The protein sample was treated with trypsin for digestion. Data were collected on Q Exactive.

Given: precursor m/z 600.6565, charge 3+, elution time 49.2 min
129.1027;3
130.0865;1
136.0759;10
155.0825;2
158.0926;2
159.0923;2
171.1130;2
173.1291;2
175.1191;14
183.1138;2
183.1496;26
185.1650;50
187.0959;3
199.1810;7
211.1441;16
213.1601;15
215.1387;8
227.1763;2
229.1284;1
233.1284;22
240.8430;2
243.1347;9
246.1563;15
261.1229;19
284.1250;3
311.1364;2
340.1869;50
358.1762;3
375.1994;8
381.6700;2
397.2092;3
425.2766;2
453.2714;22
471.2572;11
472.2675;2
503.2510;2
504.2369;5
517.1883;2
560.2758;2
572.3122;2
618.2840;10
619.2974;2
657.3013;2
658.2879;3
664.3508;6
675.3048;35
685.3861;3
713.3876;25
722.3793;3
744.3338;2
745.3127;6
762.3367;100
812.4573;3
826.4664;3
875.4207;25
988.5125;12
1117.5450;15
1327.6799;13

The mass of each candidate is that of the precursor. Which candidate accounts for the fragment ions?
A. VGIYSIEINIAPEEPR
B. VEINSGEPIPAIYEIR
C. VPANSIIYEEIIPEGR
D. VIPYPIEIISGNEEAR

D, peptide VIPYPIEIISGNEEAR.

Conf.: 0.99
Explained peaks: 136.0759 is Y immonium | 158.0926 is y1-NH3 | 175.1191 is y1 | 183.1496 is int IP-CO | 185.1650 is a2 | 199.1810 is int II-CO | 211.1441 is int IP | 213.1601 is b2 | 215.1387 is int IE-CO | 227.1763 is int II | 229.1284 is y2-NH3 | 233.1284 is int PY-CO | 243.1347 is int IE | 246.1563 is y2 | 261.1229 is int PY | 340.1869 is int PIE | 358.1762 is y3-NH3 | 375.1994 is y3 | 381.6700 is y7^2+ | 453.2714 is int PIEI | 471.2572 is int IPYP | 503.2510 is int YPIE | 504.2369 is y4 | 618.2840 is y5 | 657.3013 is y6-H2O | 658.2879 is y6-NH3 | 664.3508 is y12^2+ | 675.3048 is y6 | 713.3876 is int PYPIEI | 744.3338 is y7-H2O | 745.3127 is y7-NH3 | 762.3367 is y7 | 812.4573 is b7 | 875.4207 is y8 | 988.5125 is y9 | 1117.5450 is y10 | 1327.6799 is y12